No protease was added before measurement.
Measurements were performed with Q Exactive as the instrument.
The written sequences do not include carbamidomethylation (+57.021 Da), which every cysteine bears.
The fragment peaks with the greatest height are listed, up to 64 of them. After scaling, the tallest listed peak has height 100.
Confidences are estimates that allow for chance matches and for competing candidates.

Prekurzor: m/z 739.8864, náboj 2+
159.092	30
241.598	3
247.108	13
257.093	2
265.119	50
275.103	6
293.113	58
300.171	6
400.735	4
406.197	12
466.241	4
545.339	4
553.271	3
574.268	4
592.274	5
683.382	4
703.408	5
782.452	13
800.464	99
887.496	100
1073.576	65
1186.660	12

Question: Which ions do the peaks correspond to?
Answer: 545.339 [y5+]; 703.408 [y7+ +SA]; 800.464 [y8+ +P]; 400.735 [y8++]; 887.496 [y9+ +S]; 1073.576 [y10+ +W]; 1186.660 [y11+ +L]; 293.113 [b2+ +EY]; 406.197 [b3+ +L]; 592.274 [b4+ +W]; 782.452 [y8-H2O+]; 275.103 [b2-H2O+]; 574.268 [b4-H2O+]; 265.119 [a2+]; 300.171 [internal-LW]; 159.092 [immonium W]

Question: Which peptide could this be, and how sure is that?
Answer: EYLWSPSAARLVS
Reliability: 99%

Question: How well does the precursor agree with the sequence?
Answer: Against the calculated m/z of 739.8855, the error is +1.2 ppm.

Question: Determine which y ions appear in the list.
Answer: y5, y7, y8, y9, y10 and y11.

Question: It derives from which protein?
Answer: Neuropilin-2 (Nrp2, O35375, Mus musculus), residues 457 to 469.